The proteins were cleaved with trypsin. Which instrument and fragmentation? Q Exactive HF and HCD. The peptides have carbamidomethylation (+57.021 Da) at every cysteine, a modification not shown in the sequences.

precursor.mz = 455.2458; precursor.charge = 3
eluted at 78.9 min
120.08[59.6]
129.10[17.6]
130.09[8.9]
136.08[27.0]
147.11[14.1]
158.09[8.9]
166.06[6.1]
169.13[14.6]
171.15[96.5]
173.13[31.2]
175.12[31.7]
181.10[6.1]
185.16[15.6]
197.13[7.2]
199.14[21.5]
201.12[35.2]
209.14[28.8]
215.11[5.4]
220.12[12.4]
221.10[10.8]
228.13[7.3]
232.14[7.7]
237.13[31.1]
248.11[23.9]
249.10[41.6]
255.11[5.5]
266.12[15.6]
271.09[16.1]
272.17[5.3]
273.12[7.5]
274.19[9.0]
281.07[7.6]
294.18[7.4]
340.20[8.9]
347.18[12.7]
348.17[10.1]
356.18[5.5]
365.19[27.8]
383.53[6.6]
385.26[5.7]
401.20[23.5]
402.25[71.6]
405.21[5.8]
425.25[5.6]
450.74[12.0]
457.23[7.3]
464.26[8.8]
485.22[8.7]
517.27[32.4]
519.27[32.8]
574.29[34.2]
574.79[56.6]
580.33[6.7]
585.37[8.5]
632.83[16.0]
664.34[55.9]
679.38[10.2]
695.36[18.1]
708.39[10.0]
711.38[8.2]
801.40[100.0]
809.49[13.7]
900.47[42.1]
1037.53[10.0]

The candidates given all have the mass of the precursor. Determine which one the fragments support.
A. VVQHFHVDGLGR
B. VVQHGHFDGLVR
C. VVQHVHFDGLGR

(C)
b and y ions that find a matching peak: 11 for A, 9 for B and 14 for C.

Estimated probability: 0.99
Ions assigned: 801.40 y7; 171.15 a2; 402.25 y4; 120.08 imm F; 574.79 y10-NH3++; 664.34 y6; 900.47 y8; 574.29 y10-H2O++; 519.27 y9++; 517.27 y5; 175.12 y1; 237.13 HV internal; 209.14 HV-CO internal; 365.19 VQH internal; 401.20 y7++; 199.14 b2; 632.83 y11++; 266.12 QH internal; 450.74 y8++; 1037.53 y9; 158.09 y1-NH3; 464.26 b4; 232.14 y2; 228.13 VQ internal; 215.11 y2-NH3